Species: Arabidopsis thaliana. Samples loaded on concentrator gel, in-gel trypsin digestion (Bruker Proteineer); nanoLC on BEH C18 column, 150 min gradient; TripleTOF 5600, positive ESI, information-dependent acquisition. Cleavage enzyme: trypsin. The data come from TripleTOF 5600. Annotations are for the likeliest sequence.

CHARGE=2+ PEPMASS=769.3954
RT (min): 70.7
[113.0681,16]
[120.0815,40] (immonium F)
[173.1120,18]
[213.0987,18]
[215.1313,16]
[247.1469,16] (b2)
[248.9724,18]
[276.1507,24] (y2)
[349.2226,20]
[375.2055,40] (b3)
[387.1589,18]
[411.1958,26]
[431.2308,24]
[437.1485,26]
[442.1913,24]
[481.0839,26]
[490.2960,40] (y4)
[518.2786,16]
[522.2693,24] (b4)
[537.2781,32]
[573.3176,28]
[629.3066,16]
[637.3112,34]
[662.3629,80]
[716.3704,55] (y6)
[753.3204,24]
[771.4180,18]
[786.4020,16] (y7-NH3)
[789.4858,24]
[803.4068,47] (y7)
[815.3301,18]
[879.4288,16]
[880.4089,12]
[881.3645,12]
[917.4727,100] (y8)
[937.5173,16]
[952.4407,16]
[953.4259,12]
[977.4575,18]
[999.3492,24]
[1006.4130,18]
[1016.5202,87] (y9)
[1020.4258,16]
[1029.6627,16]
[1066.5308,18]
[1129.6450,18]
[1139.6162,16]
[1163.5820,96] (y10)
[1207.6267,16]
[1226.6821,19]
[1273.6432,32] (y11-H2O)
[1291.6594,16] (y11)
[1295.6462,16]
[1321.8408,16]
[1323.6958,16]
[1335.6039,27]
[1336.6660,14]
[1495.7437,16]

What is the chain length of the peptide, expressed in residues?
Residues: 13.

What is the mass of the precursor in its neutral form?
That works out to 1536.776 Da: (m/z − 1.00728) × 2.

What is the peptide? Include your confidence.
FVQFVNSPETLEK, high

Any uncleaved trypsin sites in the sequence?
There are none.

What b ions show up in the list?
b2, b3 and b4.

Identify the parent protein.
COP1-interacting protein-like protein (At1g72410, F4IDB4), residues 80 to 92 (not unique: other genes encoding it, 4).